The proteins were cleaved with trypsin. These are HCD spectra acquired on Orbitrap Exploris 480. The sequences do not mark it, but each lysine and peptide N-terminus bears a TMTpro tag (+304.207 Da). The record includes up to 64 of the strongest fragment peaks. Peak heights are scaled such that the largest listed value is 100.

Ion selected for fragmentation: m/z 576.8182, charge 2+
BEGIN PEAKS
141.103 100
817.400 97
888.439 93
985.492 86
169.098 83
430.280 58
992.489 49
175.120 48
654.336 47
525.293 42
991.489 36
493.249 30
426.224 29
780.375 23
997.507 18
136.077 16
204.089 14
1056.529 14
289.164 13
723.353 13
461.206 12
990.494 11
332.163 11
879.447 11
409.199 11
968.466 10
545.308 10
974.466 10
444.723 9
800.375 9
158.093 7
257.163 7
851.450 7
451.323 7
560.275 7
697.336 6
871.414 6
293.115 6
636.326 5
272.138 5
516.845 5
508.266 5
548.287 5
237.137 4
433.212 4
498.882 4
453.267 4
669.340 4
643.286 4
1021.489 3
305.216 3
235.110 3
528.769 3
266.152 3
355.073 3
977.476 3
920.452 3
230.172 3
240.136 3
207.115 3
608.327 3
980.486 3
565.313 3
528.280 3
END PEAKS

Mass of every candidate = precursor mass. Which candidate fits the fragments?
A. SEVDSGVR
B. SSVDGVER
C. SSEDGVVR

Choice C, SSEDGVVR.

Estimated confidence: 0.98
Ion assignments:
430.28	y4
175.12	y1
780.38	b5
723.35	b4
879.45	b6
545.31	y5
158.09	y1-NH3
257.16	y2-NH3
851.45	a6
305.22	whole tag
608.33	b3
528.28	y5-NH3